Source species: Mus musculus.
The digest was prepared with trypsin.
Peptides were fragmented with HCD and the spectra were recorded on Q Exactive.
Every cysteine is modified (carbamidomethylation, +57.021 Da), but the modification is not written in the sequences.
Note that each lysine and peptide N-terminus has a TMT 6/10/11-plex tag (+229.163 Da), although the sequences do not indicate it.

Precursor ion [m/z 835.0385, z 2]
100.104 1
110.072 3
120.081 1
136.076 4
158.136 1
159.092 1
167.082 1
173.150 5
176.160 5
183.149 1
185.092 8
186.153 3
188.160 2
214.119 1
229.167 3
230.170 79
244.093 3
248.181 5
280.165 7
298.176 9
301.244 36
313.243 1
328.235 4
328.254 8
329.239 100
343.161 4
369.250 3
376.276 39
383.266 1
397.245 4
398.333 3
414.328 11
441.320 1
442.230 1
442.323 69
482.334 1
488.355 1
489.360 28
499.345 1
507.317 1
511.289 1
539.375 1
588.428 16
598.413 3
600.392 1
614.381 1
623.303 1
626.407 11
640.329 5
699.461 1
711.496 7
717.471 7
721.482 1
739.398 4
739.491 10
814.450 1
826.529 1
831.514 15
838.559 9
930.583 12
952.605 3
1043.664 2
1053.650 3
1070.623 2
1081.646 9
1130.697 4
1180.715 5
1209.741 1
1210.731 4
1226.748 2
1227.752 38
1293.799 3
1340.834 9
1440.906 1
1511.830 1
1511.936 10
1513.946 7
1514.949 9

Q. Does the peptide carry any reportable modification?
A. No.

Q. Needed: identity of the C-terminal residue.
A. Residue: lysine (K).

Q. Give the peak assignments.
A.
- int. PS-18, 167.082
- int. PS, 185.092
- int. VN, 214.119
- cleaved tag, 230.170
- int. NE, 244.093
- int. LPS-18, 280.165
- int. LPS, 298.176
- a1, 301.244
- b1, 329.239
- int. VNE, 343.161
- y1, 376.276
- int. PSIV, 397.245
- a2, 414.328
- int. VNEV, 442.230
- b2, 442.323
- y2, 489.360
- int. PSIVN, 511.289
- b3, 539.375
- y3, 588.428
- a4, 598.413
- y9(2+), 614.381
- b4, 626.407
- int. PSIVNE, 640.329
- y4-18, 699.461
- a5, 711.496
- y4, 717.471
- b5-18, 721.482
- b5, 739.491
- prec-17(2+), 826.529
- y5, 831.514
- b6, 838.559
- y6, 930.583
- b7, 952.605
- y7, 1043.664
- a8, 1053.650
- b8, 1081.646
- y8, 1130.697
- b9, 1180.715
- y9-18, 1209.741
- y9-17, 1210.731
- y9, 1227.752
- b10, 1293.799
- y10, 1340.834

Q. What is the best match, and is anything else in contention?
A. VLPSIVNEVLK (prob. 99%)